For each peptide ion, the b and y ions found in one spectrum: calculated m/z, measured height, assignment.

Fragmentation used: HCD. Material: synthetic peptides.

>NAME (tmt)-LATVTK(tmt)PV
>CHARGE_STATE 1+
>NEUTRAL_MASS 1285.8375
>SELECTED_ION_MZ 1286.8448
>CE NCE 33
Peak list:
343.25;6 = b(1)
414.29;8 = b(2)
515.34;18 = b(3)
572.40;12 = y(3)
614.41;19 = b(4)
673.44;22 = y(4)
715.46;22 = b(5)
772.51;7 = y(5)
873.56;10 = y(6)
944.60;5 = y(7)
1072.71;100 = b(6)
1169.77;6 = b(7)

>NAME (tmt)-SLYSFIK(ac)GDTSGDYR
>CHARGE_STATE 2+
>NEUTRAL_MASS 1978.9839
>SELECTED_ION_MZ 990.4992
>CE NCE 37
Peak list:
175.12;15 = y(1)
317.20;28 = b(1)
338.18;100 = y(2)
430.29;21 = b(2)
453.21;1 = y(3)
510.23;2 = y(4)
593.35;15 = b(3)
597.26;3 = y(5)
680.38;16 = b(4)
698.31;22 = y(6)
813.34;1 = y(7)
827.45;15 = b(5)
870.36;4 = y(8)
940.53;9 = b(6)
1040.46;4 = y(9)
1110.64;3 = b(7)
1153.55;2 = y(10)
1282.69;3 = b(9)
1300.62;2 = y(11)
1387.65;3 = y(12)
1550.71;2 = y(13)

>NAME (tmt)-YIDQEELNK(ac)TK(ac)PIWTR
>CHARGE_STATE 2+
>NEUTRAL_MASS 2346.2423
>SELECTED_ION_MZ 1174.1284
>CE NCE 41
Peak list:
175.12;37 = y(1)
276.17;9 = y(2)
393.23;100 = b(1)
462.25;13 = y(3)
506.32;27 = b(2)
575.33;1 = y(4)
621.34;77 = b(3)
672.38;30 = y(5)
702.86;2 = b(9)^2
749.40;16 = b(4)
842.49;10 = y(6)
878.45;18 = b(5)
943.54;6 = y(7)
1007.49;19 = b(6)
1113.64;4 = y(8)
1120.57;6 = b(7)
1227.68;4 = y(9)
1234.62;6 = b(8)
1340.77;4 = y(10)
1404.72;2 = b(9)
1469.81;2 = y(11)
1598.85;2 = y(12)
1726.91;3 = y(13)

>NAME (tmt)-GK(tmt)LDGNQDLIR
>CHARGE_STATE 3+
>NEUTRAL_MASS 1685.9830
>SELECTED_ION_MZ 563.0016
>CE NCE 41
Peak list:
175.12;77 = y(1)
287.19;5 = b(1)
288.20;10 = y(2)
322.73;11 = b(2)^2
379.27;11 = b(3)^2
401.29;70 = y(3)
436.78;67 = b(4)^2
465.29;13 = b(5)^2
516.31;6 = y(4)
522.32;26 = b(6)^2
586.35;14 = b(7)^2
643.86;100 = b(8)^2
644.37;89 = y(5)
700.40;6 = b(9)^2
700.91;7 = y(10)^2
756.94;7 = b(10)^2
758.42;9 = y(6)
815.44;52 = y(7)
872.56;2 = b(4)
930.46;8 = y(8)
1043.55;6 = y(9)
1286.71;2 = b(8)

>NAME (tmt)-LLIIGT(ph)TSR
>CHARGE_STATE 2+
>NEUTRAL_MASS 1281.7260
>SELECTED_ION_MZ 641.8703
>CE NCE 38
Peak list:
175.12;43 = y(1)
262.15;14 = y(2)
343.25;100 = b(1)
363.20;33 = y(3)
456.34;88 = b(2)
569.42;83 = b(3)
682.51;48 = b(4)
739.53;15 = b(5)

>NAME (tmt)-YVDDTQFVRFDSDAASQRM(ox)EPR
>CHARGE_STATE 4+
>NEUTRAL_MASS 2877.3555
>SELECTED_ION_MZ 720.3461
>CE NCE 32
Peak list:
175.12;7 = y(1)
272.17;53 = y(2)
393.23;3 = b(1)
531.26;13 = y(9)^2
607.33;5 = b(3)
632.29;3 = y(11)^2
677.35;1 = b(9)^2
704.35;100 = y(5)
722.36;13 = b(4)
758.02;3 = y(19)^3
777.71;1 = b(18)^3
808.40;5 = b(11)^2
869.74;11 = b(20)^3
909.43;13 = b(13)^2
944.95;3 = b(14)^2
951.46;1 = b(6)

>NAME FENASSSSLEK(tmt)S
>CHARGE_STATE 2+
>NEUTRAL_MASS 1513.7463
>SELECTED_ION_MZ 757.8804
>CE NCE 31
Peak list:
277.12;34 = b(2)
391.16;43 = b(3)
462.20;14 = b(4)
463.31;40 = y(2)
592.35;40 = y(3)
705.43;35 = y(4)
792.47;57 = y(5)
879.50;85 = y(6)
966.53;86 = y(7)
1053.56;100 = y(8)
1124.60;34 = y(9)
1238.64;17 = y(10)

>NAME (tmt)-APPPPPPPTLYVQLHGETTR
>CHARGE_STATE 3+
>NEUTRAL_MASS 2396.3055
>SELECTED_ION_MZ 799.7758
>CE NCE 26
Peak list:
301.21;100 = b(1)
398.26;60 = b(2)
563.28;60 = y(5)
700.34;60 = y(6)
806.43;40 = y(14)^2
813.42;20 = y(7)
854.95;80 = y(15)^2
903.48;60 = y(16)^2
941.48;40 = y(8)
952.01;60 = y(17)^2
1040.55;40 = y(9)
1049.06;40 = y(19)^2
1203.61;20 = y(10)
1514.80;20 = y(13)
1611.85;20 = y(14)

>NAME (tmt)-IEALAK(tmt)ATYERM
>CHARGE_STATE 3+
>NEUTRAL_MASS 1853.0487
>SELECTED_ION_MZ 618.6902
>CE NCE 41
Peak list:
150.06;19 = y(1)
306.16;71 = y(2)
343.25;69 = b(1)
435.20;9 = y(3)
472.30;71 = b(2)
542.86;81 = b(6)^2
543.33;100 = b(3)
564.31;4 = y(7)^2
578.38;62 = b(7)^2
598.27;15 = y(4)
599.83;13 = y(8)^2
628.90;68 = b(8)^2
656.42;50 = b(4)
691.89;35 = y(10)^2
699.31;13 = y(5)
710.43;29 = b(9)^2
727.46;25 = b(5)
756.41;40 = y(11)^2
770.35;25 = y(6)
774.96;46 = b(10)^2
1198.65;7 = y(8)